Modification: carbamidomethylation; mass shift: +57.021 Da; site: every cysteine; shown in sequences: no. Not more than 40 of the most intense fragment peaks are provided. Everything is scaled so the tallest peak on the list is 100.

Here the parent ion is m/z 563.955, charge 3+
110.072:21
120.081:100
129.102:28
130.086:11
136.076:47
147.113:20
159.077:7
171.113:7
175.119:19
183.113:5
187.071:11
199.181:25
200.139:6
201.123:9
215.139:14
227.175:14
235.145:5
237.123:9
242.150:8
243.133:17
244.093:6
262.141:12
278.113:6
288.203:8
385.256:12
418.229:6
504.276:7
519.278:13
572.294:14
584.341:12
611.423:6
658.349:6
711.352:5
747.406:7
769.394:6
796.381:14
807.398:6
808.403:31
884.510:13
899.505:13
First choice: KLVQDYFSW(+3.99)TGVDK 90%
Modified residues: oxidation to kynurenine on W9
Elemental formula: C78H116N18O24
Calculated mass: 1688.8410 Da
Backbone bonds with an ion: 7 of 13
Ions assigned:
110.072:21 = ?
120.081:100 = F immonium
129.102:28 = y1-H2O
130.086:11 = y1-NH3
136.076:47 = Y immonium
147.113:20 = y1
159.077:7 = internal TG
171.113:7 = ?
175.119:19 = ?
183.113:5 = ?
187.071:11 = ?
199.181:25 = ?
200.139:6 = ?
201.123:9 = ?
215.139:14 = ?
227.175:14 = ?
235.145:5 = ?
237.123:9 = ?
242.150:8 = ?
243.133:17 = ?
244.093:6 = internal QD
262.141:12 = y2
278.113:6 = internal SW(+3.99)
288.203:8 = ?
385.256:12 = ?
418.229:6 = y4
504.276:7 = ?
519.278:13 = y5
572.294:14 = ?
584.341:12 = b5
611.423:6 = ?
658.349:6 = ?
711.352:5 = ?
747.406:7 = b6
769.394:6 = ?
796.381:14 = y7
807.398:6 = ?
808.403:31 = ?
884.510:13 = ?
899.505:13 = ?

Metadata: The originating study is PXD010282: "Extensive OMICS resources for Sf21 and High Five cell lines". The study's record names Spodoptera frugiperda and Trichoplusia ni. Proteolytic enzyme: trypsin. The peak lists were processed by MaxQuant, which moves fragments of known charge to their 1+ m/z.